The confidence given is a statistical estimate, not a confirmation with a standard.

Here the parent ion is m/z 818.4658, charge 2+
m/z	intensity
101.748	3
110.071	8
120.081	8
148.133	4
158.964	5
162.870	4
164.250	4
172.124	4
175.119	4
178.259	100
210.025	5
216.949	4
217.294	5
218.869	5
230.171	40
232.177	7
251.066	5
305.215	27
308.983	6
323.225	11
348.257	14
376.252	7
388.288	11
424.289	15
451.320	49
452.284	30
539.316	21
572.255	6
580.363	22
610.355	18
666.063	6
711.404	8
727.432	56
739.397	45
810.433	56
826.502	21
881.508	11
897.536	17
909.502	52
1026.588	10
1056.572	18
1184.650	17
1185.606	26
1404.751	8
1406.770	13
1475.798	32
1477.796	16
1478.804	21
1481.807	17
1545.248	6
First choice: (+304.21)-FSAEAVFEK(+304.21)
Probability: 99%
Also possible: none close
Monoisotopic mass: 1634.9165 Da
Mass error: +0.3 ppm
Cleavages seen: 8 of 8
Organism: Mus musculus
Neutral mass: 1634.917 Da
Order not shown by the fragments: none
Ions assigned: 451.320 (y1), 580.363 (y2), 727.432 (y3), 826.502 (y4), 897.536 (y5), 1026.588 (y6), 1184.650 (y8), 452.284 (b1), 539.316 (b2), 610.355 (b3), 739.397 (b4), 810.433 (b5), 909.502 (b6), 1056.572 (b7), 1185.606 (b8), 424.289 (a1), 711.404 (a4), 881.508 (a6), 120.081 (imm F), 305.215 (tag ion)

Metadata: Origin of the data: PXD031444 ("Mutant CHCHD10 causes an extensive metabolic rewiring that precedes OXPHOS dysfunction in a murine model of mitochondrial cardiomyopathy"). Source species: Mus musculus. Sample conditions: material: heart. The protease used was trypsin. Tandem mass spectra were obtained on Orbitrap Fusion Lumos by means of HCD fragmentation.